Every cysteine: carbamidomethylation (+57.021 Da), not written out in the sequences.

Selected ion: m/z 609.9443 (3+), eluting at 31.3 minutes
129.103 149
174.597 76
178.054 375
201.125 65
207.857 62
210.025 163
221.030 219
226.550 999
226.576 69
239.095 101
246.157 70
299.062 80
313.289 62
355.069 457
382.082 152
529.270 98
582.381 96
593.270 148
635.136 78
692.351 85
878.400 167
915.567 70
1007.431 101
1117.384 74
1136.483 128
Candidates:
- YGRLDASDEEVM(+15.99)EAAR: 0.90
Error: +0.3 ppm | Explained intensity: 19% | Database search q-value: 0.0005 | Protein match: Iron-sulfur clusters transporter ATM1, mitochondrial (FOMPIDRAFT_1021314, S8EMV2) | Position in protein: 549-564 | Precursor neutral mass: 1826.811 Da
Peak assignments: 878.400 -> b8, 593.270 -> y5, 1136.483 -> b10, 1007.431 -> b9, 529.270 -> y5-CH4SO, 692.351 -> y6, 246.157 -> y2

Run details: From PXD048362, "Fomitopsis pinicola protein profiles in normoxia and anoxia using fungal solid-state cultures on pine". The sample was taken from Fomitopsis pinicola. The proteins had been digested by trypsin. What were the spectra measured on? Orbitrap Exploris 480.